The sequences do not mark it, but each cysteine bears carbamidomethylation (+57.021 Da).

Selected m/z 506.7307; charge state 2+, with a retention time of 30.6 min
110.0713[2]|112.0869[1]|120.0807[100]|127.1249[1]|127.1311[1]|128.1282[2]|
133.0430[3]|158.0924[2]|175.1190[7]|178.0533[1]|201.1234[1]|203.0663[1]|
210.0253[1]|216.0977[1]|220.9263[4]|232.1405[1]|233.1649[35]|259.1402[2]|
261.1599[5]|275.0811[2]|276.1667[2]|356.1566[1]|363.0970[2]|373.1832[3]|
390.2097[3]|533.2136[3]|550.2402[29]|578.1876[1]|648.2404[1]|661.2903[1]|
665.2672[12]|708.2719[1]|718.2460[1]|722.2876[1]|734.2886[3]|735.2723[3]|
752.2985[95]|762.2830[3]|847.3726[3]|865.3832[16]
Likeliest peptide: FLSDCNTR
Posterior probability: 99%
Next best: none
PTMs: only the fixed ones
Formula: C41H65N13O15S
Mass error: +2.4 ppm
Matched intensity: 93%
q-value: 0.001
From protein: Solute carrier organic anion transporter family member 1A6 (Slco1a6, Q99J94)
Position in protein: 435-442
Taxon: Mus musculus
Measured neutral mass: 1011.447 Da
Marked peaks: 112.0869 is imm. R-NH3, 120.0807 is imm. F, 133.0430 is imm. C(cam), 158.0924 is y1-NH3, 175.1190 is y1, 201.1234 is int LS, 203.0663 is int SD, 216.0977 is int NT, 233.1649 is a2, 259.1402 is y2-NH3, 261.1599 is b2, 275.0811 is int CN, 276.1667 is y2, 363.0970 is int SDC, 373.1832 is y3-NH3, 390.2097 is y3, 533.2136 is y4-NH3, 550.2402 is y4, 648.2404 is y5-NH3, 665.2672 is y5, 734.2886 is y6-H2O, 735.2723 is y6-NH3, 752.2985 is y6, 847.3726 is y7-H2O, 865.3832 is y7

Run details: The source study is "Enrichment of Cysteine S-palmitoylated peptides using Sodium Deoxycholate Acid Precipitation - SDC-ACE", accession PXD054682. Species listed for the study: Acyrthosiphon pisum and Mus musculus. Sample conditions: material: tissue membrane protein fraction (pooled TMT mix of six tissues); tmt channels: kidney, heart, brain, liver, brown adipose tissue, white adipose tissue (2 replicates each), tissue mixture; extract: SDC-ACE enriched de-palmitoylated peptides; method: TMTpro labelling, high pH RP fractionation, Orbitrap Exploris 480, HCD; fraction: high pH fraction 03. The peptides come from proteins digested with trypsin. Fragmented by HCD.